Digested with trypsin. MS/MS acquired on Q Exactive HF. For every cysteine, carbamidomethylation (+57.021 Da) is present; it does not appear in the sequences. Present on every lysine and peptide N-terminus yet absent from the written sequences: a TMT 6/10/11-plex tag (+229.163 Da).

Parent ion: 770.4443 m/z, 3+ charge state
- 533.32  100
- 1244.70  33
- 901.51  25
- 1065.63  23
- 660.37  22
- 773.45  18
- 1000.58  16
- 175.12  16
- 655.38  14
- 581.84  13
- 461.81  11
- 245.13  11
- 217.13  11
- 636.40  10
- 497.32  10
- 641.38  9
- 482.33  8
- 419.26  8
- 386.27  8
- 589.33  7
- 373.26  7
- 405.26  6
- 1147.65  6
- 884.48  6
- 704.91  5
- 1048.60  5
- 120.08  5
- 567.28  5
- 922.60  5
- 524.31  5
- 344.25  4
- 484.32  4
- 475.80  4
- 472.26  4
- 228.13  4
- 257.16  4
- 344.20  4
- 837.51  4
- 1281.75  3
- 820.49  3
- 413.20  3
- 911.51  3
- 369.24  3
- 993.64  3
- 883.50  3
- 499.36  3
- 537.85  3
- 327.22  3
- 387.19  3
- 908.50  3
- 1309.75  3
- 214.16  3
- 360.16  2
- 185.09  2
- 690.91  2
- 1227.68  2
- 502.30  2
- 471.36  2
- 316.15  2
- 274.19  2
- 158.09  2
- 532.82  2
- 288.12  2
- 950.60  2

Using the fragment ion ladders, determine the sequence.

The precursor ion (m/z 770.4443, charge 3+) has a neutral mass of 2308.311 Da.

The y series is read from the C-terminus and starts from water plus a proton (19.018):
y1 175.12: +156.10 = R
y2 274.19: +99.07 = V
y3 373.26: +99.07 = V
y4 502.30: +129.04 = E
y5 589.33: +87.03 = S
y6 660.37: +71.04 = A
y7 773.45: +113.08 = L/I
y8 901.51: +128.06 = Q
y9 1000.58: +99.07 = V
y10 1147.65: +147.07 = F
y11 1244.70: +97.05 = P
End of the y ladder to MH+: 1064.62 = unidentified residues

b ladder as read from the N-terminus, with a proton (1.007) as the base:
b1 386.27: +385.26 = R with the terminal +229.16
b2 499.36: +113.09 = L/I
b ion 837.51: +338.15 = unidentified residues
b ion 950.60: +113.09 = L/I
b ion 1065.63: +115.03 = D
b ion 1309.75: +244.12 = a gap, perhaps F + P, or L/I + M

So far the sequence reads RL(338.15 Da)LDPFVQLASEVVR, with masses in place of the unread parts. L is written for L/I.

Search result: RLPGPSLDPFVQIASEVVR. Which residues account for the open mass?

Gap 338.15 -> PGPS (338.159)
The peptide's calculated mass is 2308.311 Da.

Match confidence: 0.99
Annotated peaks: 120.08 (imm. F) | 158.09 (y1-NH3) | 175.12 (y1) | 185.09 (int PS) | 217.13 (int PF-CO) | 228.13 (int VQ) | 245.13 (int PF) | 257.16 (y2-NH3) | 274.19 (y2) | 288.12 (int ASE) | 316.15 (int SLD) | 327.22 (b4(2+)) | 344.20 (int PFV) | 360.16 (int DPF) | 373.26 (y3) | 386.27 (b1) | 387.19 (int ASEV) | 413.20 (int PSLD) | 419.26 (b6(2+)) | 471.36 (a2) | 472.26 (int PFVQ) | 475.80 (b7(2+)) | 482.33 (b2-NH3) | 499.36 (b2) | 502.30 (y4) | 524.31 (b8-H2O(2+)) | 533.32 (b8(2+)) | 567.28 (int PGPSLD) | 581.84 (b9(2+)) | 589.33 (y5) | 636.40 (b4-NH3) | 655.38 (b10(2+)) | 660.37 (y6) | 704.91 (b11(2+)) | 773.45 (y7) | 820.49 (b6-NH3) | 837.51 (b6) | 883.50 (y8-H2O) | 884.48 (y8-NH3) | 901.51 (y8) | 922.60 (a7) | 950.60 (b7) | 1000.58 (y9) | 1048.60 (b8-NH3) | 1065.63 (b8) | 1147.65 (y10) | 1227.68 (y11-NH3) | 1244.70 (y11) | 1281.75 (a10) | 1309.75 (b10)